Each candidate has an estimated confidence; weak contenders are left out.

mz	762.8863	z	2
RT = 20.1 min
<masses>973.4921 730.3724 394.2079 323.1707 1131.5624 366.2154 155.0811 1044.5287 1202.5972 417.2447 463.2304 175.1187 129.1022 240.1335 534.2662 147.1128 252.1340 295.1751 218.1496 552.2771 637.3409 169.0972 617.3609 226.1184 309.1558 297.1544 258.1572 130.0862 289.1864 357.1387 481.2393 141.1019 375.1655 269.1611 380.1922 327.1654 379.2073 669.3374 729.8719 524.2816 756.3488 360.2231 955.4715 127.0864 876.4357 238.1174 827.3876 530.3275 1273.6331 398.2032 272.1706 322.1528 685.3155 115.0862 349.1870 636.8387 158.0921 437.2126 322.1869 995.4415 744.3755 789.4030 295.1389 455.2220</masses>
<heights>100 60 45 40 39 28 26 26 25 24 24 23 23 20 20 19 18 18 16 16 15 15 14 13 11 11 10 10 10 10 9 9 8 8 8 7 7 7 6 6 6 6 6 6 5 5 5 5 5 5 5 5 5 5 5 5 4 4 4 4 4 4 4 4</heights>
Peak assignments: y1 147.1128, y2 218.1496, y3 289.1864, y4 360.2231, y5 417.2447, y6 530.3275, y7 617.3609, y9 789.4030, y10 876.4357, y11 973.4921, y12 1044.5287, y13 1131.5624, y14 1202.5972, y15 1273.6331, b2 155.0811, b3 252.1340, b4 323.1707, b5 394.2079, b6 481.2393, b7 552.2771, b12 995.4415, y1-H2O 129.1022, y1-NH3 130.0862, b6-H2O 463.2304, b7-H2O 534.2662, a2 127.0864, a4 295.1751, a5 366.2154, a7 524.2816, internal-PA-CO 141.1019, internal-PA 169.0972, internal-GPA 226.1184, internal-PAA 240.1335, internal-GPAA 297.1544, internal-PAAS 327.1654, internal-PSGD 357.1387, internal-PAASA 398.2032
Top candidate: PGPAASAPSGDSIGAAAK (0.99)
PTMs: none; Elemental formula: C64H105N19O24; Calculated monoisotopic mass: 1523.7580 Da; Precursor error: +0.0 ppm; Protein: Peridinin-chlorophyll a-binding protein (PCP, A0A2U8YM09); Measured neutral mass: 1523.758 Da; Specificity: one end was not made by the enzyme

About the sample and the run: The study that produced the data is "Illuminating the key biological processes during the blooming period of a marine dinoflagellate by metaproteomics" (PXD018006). Species of origin: Prorocentrum donghaiense. Experimental condition: material: cells (field phytoplankton); setting: coastal sea, dinoflagellate bloom area; extract: tryptic peptides, high-pH reversed-phase fraction. Cleaved with trypsin. Note that the data were acquired on Q Exactive HF with HCD fragmentation.